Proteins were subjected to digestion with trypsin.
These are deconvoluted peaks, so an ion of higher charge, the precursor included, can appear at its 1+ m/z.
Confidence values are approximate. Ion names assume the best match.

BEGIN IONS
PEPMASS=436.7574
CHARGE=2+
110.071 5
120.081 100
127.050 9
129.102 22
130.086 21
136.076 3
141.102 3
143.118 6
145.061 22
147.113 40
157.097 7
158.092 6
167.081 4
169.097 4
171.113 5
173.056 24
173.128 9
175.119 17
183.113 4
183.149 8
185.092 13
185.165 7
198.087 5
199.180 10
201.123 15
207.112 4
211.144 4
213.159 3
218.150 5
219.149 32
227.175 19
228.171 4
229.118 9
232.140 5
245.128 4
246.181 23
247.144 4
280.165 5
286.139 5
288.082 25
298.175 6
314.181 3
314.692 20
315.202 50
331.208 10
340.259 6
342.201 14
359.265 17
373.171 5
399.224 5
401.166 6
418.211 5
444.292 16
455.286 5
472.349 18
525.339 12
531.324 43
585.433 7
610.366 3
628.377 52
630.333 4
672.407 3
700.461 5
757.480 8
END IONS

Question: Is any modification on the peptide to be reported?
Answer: Yes. On the peptide: deamidation on N1.

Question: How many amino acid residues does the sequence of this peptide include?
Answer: Peptide length = 8 residues.

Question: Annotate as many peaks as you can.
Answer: 147.113 [y1]; 246.181 [y2]; 359.265 [y3]; 472.349 [y4]; 585.433 [y5]; 700.461 [y6]; 757.480 [y7]; 173.056 [b2]; 288.082 [b3]; 401.166 [b4]; 129.102 [y1-H2O]; 130.086 [y1-NH3]; 228.171 [y2-H2O]; 145.061 [a2]; 373.171 [a4]; 286.139 [internal-GDI]; 340.259 [internal-IIL]; 342.201 [internal-DII]; 399.224 [internal-GDII]; 455.286 [internal-DIIL]

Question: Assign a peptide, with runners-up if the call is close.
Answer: N(deam)GDIILVK
Match confidence: very strong

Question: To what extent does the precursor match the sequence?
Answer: Taking 436.7580 as the calculated m/z, the error equals -1.4 ppm.

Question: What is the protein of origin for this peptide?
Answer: Tubulin-specific chaperone E (SFRICE_030776, A0A2H1WCF3, Spodoptera frugiperda), residues 541 to 548; number of other genes with the same peptide: 1.